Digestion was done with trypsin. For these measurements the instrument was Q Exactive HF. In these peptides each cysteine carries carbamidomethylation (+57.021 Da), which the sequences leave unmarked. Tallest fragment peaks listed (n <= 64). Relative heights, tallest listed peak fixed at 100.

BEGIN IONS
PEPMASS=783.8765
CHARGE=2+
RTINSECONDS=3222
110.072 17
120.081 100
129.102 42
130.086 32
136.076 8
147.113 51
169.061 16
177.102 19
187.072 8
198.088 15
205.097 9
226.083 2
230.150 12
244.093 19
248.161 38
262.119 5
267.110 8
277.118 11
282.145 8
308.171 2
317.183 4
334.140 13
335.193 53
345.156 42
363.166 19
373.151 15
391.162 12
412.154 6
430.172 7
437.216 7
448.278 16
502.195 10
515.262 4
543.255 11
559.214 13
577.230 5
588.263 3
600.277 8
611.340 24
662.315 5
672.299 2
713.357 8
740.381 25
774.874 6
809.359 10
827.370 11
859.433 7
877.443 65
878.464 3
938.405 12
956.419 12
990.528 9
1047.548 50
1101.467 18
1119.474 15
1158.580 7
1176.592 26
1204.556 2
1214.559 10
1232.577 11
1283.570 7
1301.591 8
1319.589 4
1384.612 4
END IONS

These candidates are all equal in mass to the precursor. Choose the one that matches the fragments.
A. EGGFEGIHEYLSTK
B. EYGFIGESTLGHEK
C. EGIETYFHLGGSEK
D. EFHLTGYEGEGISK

Candidate A. Ion matches (b and y): 18 for A, 1 for B, 3 for C and 2 for D.

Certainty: 99%
Peak annotations:
y1	147.11
y2	248.16
y3	335.19
y4	448.28
y5	611.34
y6	740.38
y7	877.44
y8	990.53
y9	1047.55
y10	1176.59
b2	187.07
b3	244.09
b4	391.16
b6	577.23
b8	827.37
b9	956.42
b10	1119.47
b12	1319.59
y1-H2O	129.10
y1-NH3	130.09
y2-H2O	230.15
y3-H2O	317.18
y7-H2O	859.43
y10-H2O	1158.58
b2-H2O	169.06
b3-H2O	226.08
b4-H2O	373.15
b5-H2O	502.20
b6-H2O	559.21
b7-H2O	672.30
b8-H2O	809.36
b9-H2O	938.41
b10-H2O	1101.47
b11-H2O	1214.56
b12-H2O	1301.59
a4	363.17
prec-H2O++	774.87
internal-GF-CO	177.10
internal-GF	205.10
internal-GGF	262.12
internal-HE	267.11
internal-FE	277.12
internal-GIH	308.17
internal-GFE	334.14
internal-HEY	430.17
internal-EGIH	437.22
internal-IHEY	543.26
imm(H)	110.07
imm(F)	120.08
imm(Y)	136.08